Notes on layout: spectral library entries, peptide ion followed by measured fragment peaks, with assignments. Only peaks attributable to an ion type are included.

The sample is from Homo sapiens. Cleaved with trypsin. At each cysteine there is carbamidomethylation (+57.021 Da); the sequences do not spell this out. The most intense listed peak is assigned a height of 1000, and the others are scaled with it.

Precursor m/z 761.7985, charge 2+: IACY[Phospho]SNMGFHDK
399.204 338 <y3>
546.266 294 <y4>
588.178 693 <b4>
603.287 270 <y5>
669.733 1000 <y10++>
705.260 379 <y11++>
734.335 639 <y6>
753.294 314 <parent-NH3++>
830.363 225 <y7-H2O>
ID confidence: near certain

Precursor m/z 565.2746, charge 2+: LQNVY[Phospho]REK
356.193 17 <b3>
444.704 21 <y6++>
500.217 71 <y7-NH3++>
657.275 28 <y4-H2O>
675.285 99 <y4>
774.356 79 <y5>
871.370 47 <y6-NH3>
888.401 255 <y6>
999.431 120 <y7-NH3>
1016.462 41 <y7>
1129.541 1000 <parent>
ID confidence: near certain

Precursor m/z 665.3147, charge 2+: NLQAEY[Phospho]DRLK
228.136 16 <b2>
356.196 76 <b3>
531.328 35 <y4>
542.741 136 <y8-H2O++>
583.751 14 <b9-NH3++>
616.331 17 <parent-H3PO4++>
656.807 78 <parent-NH3++>
774.350 73 <y5>
903.401 51 <y6>
956.435 14 <y7-H2O>
957.416 52 <y7-NH3>
974.434 308 <y7>
1084.467 103 <y8-H2O>
1085.474 271 <y8-NH3>
1102.497 354 <y8>
1183.512 15 <b9>
1215.585 131 <y9>
1329.622 1000 <parent>
ID confidence: near certain

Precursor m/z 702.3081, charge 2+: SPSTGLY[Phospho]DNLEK
373.175 24 <b4>
430.194 14 <b5>
503.281 12 <y4>
543.277 13 <b6>
557.748 12 <y9-H2O++>
566.745 16 <y9++>
601.255 26 <y10-H2O++>
610.272 12 <y10++>
618.308 12 <y5>
693.300 12 <parent-H2O++>
693.789 25 <parent-NH3++>
974.420 31 <y7>
1031.447 107 <y8>
1132.489 42 <y9>
1202.506 12 <y10-NH3>
1219.529 33 <y10>
1316.575 89 <y11>
1403.608 1000 <parent>
ID confidence: near certain